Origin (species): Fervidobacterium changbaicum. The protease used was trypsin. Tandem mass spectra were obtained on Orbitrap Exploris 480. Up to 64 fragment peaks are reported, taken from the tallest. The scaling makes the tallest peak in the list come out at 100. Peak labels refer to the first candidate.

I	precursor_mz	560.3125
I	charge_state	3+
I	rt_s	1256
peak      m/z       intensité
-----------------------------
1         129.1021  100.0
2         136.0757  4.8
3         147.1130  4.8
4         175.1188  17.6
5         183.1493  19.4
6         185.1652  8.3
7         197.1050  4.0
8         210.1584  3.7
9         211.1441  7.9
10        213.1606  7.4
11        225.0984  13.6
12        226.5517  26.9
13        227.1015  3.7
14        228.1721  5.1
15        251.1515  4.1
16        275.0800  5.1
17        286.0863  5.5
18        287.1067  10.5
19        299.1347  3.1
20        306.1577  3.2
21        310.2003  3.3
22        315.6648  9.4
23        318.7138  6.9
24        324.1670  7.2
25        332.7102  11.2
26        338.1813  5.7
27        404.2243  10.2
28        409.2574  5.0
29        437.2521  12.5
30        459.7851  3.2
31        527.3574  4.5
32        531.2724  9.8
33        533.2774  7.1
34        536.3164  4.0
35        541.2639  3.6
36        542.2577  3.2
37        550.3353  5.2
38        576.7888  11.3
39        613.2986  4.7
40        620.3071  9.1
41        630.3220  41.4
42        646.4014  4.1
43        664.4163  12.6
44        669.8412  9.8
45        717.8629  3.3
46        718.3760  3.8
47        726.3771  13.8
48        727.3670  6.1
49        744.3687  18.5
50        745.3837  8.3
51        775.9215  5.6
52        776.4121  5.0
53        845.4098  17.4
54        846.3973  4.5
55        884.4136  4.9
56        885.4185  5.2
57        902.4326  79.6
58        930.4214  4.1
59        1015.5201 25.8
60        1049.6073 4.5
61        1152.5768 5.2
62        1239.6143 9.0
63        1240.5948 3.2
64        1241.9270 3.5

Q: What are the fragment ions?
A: 175.12 = y1 +R; 404.22 = y3 +TQ; 533.28 = y4 +E; 630.32 = y5 +P; 315.66 = y5^2; 744.37 = y6 +N; 845.41 = y7 +T; 902.43 = y8 +G; 1015.52 = y9 +I; 1152.58 = y10 +H; 576.79 = y10^2; 1239.61 = y11 +S; 620.31 = y11^2; 669.84 = y12^2 +V; 726.38 = y13^2 +I; 775.92 = y14^2 +V; 228.17 = b2 +KV; 527.36 = b5 +IVS; 664.42 = b6 +H; 332.71 = b6^2; 1049.61 = b10; 613.30 = y5-17; 884.41 = y8-18; 885.42 = y8-17; 717.86 = y13-17^2; 210.16 = b2-18; 211.14 = b2-17; 646.40 = b6-18; 409.26 = b8-17^2; 185.17 = internal-VI-28; 197.11 = internal-SH-28; 213.16 = internal-VI; 225.10 = internal-SH; 227.10 = internal-PE; 251.15 = internal-HI; 306.16 = internal-VSH-18; 324.17 = internal-VSH; 338.18 = internal-SHI; 437.25 = internal-IVSH

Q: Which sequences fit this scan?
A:
#1 KVIVSHIGTNPETQR - 99%

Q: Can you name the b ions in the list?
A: b2, b5, b6 and b10.

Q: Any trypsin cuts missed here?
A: The peptide has 1, after K1.

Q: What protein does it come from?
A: Acetate CoA-transferase subunit alpha (CBS1_00055, A0ABX5QPI7), residues 70 to 84.